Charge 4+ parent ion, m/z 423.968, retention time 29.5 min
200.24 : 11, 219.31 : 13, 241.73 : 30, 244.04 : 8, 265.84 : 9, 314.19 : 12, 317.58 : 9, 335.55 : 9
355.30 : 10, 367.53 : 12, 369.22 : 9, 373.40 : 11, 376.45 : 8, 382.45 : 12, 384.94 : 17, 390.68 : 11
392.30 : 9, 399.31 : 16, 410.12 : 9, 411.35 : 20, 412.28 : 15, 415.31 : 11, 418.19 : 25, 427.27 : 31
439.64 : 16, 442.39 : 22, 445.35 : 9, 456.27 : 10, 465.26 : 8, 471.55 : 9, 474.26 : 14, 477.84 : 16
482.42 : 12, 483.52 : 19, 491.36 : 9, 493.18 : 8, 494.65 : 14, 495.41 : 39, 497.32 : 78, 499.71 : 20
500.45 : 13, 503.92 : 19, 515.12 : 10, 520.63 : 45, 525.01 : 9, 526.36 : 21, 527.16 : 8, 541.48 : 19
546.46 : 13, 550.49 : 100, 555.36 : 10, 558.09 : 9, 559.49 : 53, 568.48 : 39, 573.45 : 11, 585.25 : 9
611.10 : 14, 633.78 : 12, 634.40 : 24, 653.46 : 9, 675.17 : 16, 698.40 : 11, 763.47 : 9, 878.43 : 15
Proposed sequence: GKQIMEQDEHPRPK
Confidence in the match: 0.99
Modifications: none | Chemical formula: C71H117N23O23S | Theoretical neutral mass: 1691.8413 Da | Matched intensity: 28% | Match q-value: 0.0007 | Species: Pogona vitticeps | Stretches of unproven order: G1-Q3, P11-R12, P13-K14
Assignments: y(4) 497.32, y(9)-H2O++ 559.49, y(9)++ 568.48, b(4) 427.27, y(5) 634.40, y(8)++ 503.92, y(7)++ 439.64, y(7) 878.43, b(3) 314.19, y(10)++ 633.78, y(6) 763.47, y(2) 244.04

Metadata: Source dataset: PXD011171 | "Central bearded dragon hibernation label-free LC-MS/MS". Sampled organism(s): Pogona vitticeps. The protease here was trypsin. MS used: Orbitrap Fusion Lumos. Expect fragment mass errors of up to 0.5 m/z.